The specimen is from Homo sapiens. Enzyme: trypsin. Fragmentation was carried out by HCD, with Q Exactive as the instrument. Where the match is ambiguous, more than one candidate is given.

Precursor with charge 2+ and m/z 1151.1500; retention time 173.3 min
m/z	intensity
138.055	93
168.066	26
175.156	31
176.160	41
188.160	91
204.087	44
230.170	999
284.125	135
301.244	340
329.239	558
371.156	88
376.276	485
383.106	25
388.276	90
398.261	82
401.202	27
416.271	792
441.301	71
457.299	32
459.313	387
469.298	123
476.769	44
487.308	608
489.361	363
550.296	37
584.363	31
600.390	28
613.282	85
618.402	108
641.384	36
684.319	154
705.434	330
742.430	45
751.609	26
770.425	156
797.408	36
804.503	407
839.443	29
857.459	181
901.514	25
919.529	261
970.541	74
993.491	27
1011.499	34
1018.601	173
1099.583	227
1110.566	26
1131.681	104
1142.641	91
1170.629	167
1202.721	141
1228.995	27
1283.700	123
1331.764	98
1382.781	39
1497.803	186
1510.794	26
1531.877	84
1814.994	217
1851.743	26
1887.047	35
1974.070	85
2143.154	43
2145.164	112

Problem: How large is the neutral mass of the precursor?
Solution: 2300.285 Da [(m/z − 1.00728) × 2].

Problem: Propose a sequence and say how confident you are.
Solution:
1. [+229.1629]-VSAPGESIEALVDVSELK[+229.1629] (confident, 99%)

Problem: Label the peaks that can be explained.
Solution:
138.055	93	?
168.066	26	?
175.156	31	?
176.160	41	?
188.160	91	?
204.087	44	?
230.170	999	whole tag
284.125	135	internal PGE
301.244	340	a1
329.239	558	b1
371.156	88	internal PGES
376.276	485	y1
383.106	25	?
388.276	90	a2
398.261	82	b2-H2O
401.202	27	internal SIEA
416.271	792	b2
441.301	71	?
457.299	32	?
459.313	387	a3
469.298	123	b3-H2O
476.769	44	?
487.308	608	b3
489.361	363	y2
550.296	37	?
584.363	31	b4
600.390	28	y3-H2O
613.282	85	internal PGESIE
618.402	108	y3
641.384	36	b5
684.319	154	?
705.434	330	y4
742.430	45	a6
751.609	26	?
770.425	156	b6
797.408	36	?
804.503	407	y5
839.443	29	b7-H2O
857.459	181	b7
901.514	25	y6-H2O
919.529	261	y6
970.541	74	b8
993.491	27	?
1011.499	34	?
1018.601	173	y7
1099.583	227	b9
1110.566	26	?
1131.681	104	y8
1142.641	91	precursor-NH3++
1170.629	167	b10
1202.721	141	y9
1228.995	27	?
1283.700	123	b11
1331.764	98	y10
1382.781	39	b12
1497.803	186	b13
1510.794	26	?
1531.877	84	y12
1814.994	217	y15
1851.743	26	?
1887.047	35	?
1974.070	85	?
2143.154	43	?
2145.164	112	?

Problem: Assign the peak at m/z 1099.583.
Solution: Peak m/z 1099.583 -> b9: the first 9 residues (VSAPGESIE), charge 1+.

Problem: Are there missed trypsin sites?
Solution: Missed sites: 0.

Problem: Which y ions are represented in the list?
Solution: y1, y2, y3, y4, y5, y6, y7, y8, y9, y10, y12 and y15.